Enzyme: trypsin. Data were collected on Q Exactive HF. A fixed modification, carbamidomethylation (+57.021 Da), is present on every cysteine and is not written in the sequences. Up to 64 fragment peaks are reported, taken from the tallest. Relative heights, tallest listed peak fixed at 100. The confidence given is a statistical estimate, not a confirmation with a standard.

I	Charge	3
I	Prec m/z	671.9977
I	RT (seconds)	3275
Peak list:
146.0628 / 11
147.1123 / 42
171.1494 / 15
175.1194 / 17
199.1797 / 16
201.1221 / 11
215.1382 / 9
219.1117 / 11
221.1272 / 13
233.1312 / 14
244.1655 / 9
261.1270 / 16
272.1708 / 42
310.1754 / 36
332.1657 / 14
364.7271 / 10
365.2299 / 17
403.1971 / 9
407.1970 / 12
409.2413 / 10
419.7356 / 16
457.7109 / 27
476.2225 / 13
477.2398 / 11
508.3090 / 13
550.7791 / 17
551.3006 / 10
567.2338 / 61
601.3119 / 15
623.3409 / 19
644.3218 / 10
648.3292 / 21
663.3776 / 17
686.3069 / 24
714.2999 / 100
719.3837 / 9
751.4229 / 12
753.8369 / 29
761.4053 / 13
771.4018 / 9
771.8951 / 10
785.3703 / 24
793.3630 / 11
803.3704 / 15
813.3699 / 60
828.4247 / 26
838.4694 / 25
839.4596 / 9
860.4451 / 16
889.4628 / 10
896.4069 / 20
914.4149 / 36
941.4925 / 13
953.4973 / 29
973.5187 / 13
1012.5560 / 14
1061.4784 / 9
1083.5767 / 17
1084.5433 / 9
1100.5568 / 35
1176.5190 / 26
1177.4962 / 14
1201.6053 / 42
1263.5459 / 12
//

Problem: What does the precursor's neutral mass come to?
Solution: 2012.971 Da, found by subtracting 1.00728 from the m/z and multiplying the difference by 3.

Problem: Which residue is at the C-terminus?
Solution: Lysine (K)

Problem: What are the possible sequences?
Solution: RSYCFVTFDSKDVVYK (0.99)

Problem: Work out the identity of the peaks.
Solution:
147.1123: y1
310.1754: y2
409.2413: y3
508.3090: y4
623.3409: y5
751.4229: y6
838.4694: y7
419.7356: y7++
953.4973: y8
1100.5568: y9
550.7791: y9++
1201.6053: y10
601.3119: y10++
407.1970: b3
567.2338: b4
714.2999: b5
813.3699: b6
914.4149: b7
457.7109: b7++
1061.4784: b8
1176.5190: b9
1263.5459: b10
753.8369: b12++
803.3704: b13++
896.4069: b7-H2O
686.3069: a5
785.3703: a6
201.1221: int VT